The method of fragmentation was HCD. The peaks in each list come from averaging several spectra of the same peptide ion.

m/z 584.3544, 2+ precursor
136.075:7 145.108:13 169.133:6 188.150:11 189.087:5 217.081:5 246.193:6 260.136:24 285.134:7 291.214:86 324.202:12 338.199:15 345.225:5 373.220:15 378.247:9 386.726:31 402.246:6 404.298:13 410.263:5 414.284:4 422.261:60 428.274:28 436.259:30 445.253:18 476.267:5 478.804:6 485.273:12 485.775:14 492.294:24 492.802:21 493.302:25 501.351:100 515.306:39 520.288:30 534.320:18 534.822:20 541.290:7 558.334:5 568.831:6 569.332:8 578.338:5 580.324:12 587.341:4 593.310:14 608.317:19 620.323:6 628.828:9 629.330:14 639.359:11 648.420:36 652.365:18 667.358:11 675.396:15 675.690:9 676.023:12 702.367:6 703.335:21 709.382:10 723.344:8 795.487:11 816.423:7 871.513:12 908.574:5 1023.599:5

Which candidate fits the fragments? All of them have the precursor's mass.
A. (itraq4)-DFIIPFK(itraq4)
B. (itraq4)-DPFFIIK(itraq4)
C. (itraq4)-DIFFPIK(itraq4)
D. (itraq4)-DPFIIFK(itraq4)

(itraq4)-DIFFPIK(itraq4) (C).

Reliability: near certain, 99%
Matched peaks: intact tag at 145.108, b1 at 260.136, y1 at 291.214, a2 at 345.225, b2 at 373.220, y2 at 404.298, a3 at 492.294, y3 at 501.351, b3 at 520.288, a4 at 639.359, y4 at 648.420, b4 at 667.358, y5 at 795.487, y6 at 908.574